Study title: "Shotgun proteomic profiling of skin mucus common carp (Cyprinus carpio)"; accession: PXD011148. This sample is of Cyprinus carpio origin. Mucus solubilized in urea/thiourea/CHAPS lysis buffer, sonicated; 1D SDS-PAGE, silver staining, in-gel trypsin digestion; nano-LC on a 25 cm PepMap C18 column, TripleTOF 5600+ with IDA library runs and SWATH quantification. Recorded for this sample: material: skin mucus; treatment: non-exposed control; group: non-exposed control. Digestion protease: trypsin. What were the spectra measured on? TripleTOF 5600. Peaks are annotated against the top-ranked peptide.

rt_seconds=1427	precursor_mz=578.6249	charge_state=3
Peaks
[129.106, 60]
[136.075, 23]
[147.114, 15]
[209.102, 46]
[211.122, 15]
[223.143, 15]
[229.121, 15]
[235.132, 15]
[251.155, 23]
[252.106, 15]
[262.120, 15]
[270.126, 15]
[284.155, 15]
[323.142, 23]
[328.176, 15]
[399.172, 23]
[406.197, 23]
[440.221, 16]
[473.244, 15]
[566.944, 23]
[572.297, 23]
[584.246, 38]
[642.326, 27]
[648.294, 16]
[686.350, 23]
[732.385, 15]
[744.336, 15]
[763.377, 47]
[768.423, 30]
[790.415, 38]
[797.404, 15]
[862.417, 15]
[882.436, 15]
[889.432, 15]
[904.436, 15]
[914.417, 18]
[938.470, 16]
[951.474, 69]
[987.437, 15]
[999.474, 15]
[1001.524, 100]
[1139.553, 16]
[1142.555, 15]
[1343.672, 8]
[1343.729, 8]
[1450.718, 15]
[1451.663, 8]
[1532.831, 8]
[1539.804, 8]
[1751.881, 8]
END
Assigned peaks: 951.47 y8; 763.38 y14^2+; 209.10 b2; 584.25 b6; 399.17 internal-HGGF; 136.08 imm Y; 323.14 b4; 440.22 b9-H2O^2+; 147.11 y1; 252.11 internal-HGG; 1450.72 y13-H2O
Call: AHGGFNAKNDAEVLYK 90%
PTMs: none
Elemental formula: C77H116N22O24
Mass error: -0.2 ppm
Order taken from the database: A1-H2, F5-N6, A7-K8, N9-Y15